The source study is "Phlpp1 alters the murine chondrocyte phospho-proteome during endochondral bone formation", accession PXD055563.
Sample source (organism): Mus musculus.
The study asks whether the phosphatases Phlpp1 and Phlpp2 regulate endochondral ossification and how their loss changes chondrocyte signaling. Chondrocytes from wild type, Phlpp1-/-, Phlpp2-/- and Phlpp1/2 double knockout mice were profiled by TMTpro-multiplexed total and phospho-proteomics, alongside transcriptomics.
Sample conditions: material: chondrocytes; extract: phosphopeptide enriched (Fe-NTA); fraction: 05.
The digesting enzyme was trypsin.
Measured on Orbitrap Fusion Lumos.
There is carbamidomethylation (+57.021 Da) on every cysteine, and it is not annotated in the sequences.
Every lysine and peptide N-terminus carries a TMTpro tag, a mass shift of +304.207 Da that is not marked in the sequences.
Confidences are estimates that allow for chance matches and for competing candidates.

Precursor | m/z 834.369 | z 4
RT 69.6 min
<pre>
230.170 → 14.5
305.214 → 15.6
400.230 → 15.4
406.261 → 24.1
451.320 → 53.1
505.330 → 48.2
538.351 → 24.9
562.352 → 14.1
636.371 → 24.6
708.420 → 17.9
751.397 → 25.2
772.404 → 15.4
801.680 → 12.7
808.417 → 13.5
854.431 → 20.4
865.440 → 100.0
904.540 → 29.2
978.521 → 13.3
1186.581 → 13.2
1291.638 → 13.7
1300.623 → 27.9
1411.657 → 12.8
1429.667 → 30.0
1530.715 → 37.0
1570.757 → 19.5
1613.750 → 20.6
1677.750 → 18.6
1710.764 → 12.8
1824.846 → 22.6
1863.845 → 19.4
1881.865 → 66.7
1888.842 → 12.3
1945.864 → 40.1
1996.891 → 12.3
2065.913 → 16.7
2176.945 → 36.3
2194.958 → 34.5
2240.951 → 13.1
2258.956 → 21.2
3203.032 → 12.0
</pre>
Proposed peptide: TVMDGGLES(ph)DGPNM(ox)TENGLEDESRPQR (confidence 0.98)
Molecular formula: C124[13C]7H214N37[15N]2O56PS2
Backbone bonds with an ion: 16 of 26
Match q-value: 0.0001
Organism: Mus musculus
Neutral mass: 3333.447 Da
Residues whose order the peaks leave open: E8-D10, P12-N13, G18-D21, E22-R24, P25-R27
Ions assigned: intact tag 305.214; y3 400.230; b1 406.261; b2 505.330; b3 636.371; b4 751.397; y6 772.404; b5 808.417; b6 865.440; b7 978.521; y10 1186.581; y11 1300.623; y12-H2O 1411.657; y12 1429.667; y13 1530.715; y14-CH4SO 1613.750; y14 1677.750; y16-CH4SO 1824.846; y17-CH4SO 1881.865; y16 1888.842; y17 1945.864; y18-CH4SO 1996.891; y20-H3PO4 2258.956